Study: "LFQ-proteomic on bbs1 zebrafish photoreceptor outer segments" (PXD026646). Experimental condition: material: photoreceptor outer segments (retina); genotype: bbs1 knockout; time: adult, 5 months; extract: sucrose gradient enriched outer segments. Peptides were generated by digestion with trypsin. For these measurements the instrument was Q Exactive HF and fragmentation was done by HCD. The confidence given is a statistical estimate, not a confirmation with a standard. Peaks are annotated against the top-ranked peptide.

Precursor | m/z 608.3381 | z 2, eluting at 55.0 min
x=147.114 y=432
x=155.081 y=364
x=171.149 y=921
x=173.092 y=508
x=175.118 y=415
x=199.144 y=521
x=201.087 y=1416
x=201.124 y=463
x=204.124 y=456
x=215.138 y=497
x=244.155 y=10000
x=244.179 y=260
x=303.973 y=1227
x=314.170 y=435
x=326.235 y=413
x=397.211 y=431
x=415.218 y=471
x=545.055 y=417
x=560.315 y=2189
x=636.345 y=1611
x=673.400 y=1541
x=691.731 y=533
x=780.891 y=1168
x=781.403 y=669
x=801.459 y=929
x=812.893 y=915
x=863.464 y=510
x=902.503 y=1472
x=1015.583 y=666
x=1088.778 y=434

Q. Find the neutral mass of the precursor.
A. 1214.662 Da [(m/z − 1.00728) × 2].

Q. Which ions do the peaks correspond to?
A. 175.118: y1 +R; 560.315: y5; 673.400: y6 +I; 801.459: y7 +Q; 902.503: y8 +T; 1015.583: y9 +L; 201.087: b2 +AE; 314.170: b3 +L; 415.218: b4 +T; 397.211: b4-18; 173.092: a2

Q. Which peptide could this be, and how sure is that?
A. AELTQISALNR (99%)

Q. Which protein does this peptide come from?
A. 2-oxoadipate dehydrogenase complex component E1 (dhtkd1, Q5PRA2), residues 43 to 53.

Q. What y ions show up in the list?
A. y1, y5, y6, y7, y8 and y9.

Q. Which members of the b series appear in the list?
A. b2, b3 and b4.